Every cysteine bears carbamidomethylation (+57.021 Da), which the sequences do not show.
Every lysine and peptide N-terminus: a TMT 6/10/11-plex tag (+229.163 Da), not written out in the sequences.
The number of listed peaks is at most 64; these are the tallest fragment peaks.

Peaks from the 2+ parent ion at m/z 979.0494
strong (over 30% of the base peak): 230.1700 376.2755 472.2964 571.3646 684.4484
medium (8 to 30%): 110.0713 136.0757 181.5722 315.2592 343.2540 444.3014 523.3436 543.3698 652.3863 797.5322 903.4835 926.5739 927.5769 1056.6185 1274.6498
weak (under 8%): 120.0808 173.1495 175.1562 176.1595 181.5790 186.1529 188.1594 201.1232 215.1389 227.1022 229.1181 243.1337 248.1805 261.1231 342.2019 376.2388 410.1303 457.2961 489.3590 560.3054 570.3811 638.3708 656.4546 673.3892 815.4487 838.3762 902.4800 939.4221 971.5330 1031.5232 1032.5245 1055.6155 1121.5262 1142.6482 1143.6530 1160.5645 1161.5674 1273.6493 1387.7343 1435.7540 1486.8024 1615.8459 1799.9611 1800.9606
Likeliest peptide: LEVIIEESYEFK (confidence 99%)
Chemical formula: C86[13C]8H147N15[15N]2O27 | Bonds covered: 11 of 11 | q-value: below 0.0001
Matched peaks:
m/z 376.2755: y1
m/z 523.3436: y2
m/z 652.3863: y3
m/z 815.4487: y4
m/z 902.4800: y5
m/z 1031.5232: y6
m/z 1160.5645: y7
m/z 1273.6493: y8
m/z 343.2540: b1
m/z 472.2964: b2
m/z 571.3646: b3
m/z 684.4484: b4
m/z 797.5322: b5
m/z 926.5739: b6
m/z 1055.6155: b7
m/z 1142.6482: b8
m/z 315.2592: a1
m/z 444.3014: a2
m/z 543.3698: a3
m/z 656.4546: a4
m/z 201.1232: internal EV-CO
m/z 215.1389: internal IE-CO
m/z 229.1181: internal EV
m/z 243.1337: internal IE
m/z 342.2019: internal EVI
m/z 120.0808: immonium F
m/z 136.0757: immonium Y
m/z 230.1700: whole tag
m/z 927.5769: b6 iso1
m/z 1056.6185: b7 iso1
m/z 1143.6530: b8 iso1
m/z 1161.5674: y7 iso1

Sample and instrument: The sample analysed here came from Mus musculus. The sample: strain: C57BL/6J background; material: hippocampus; time: postnatal day 20; extract: total proteome (phospho-enrichment flow-through), high-pH reversed-phase fraction; tmt mix: 5 control and 5 Ndr1/2 double knockout hippocampi; fraction: high-pH fraction 4. Proteins were subjected to digestion with trypsin. How were the spectra acquired? On Orbitrap Eclipse, using HCD.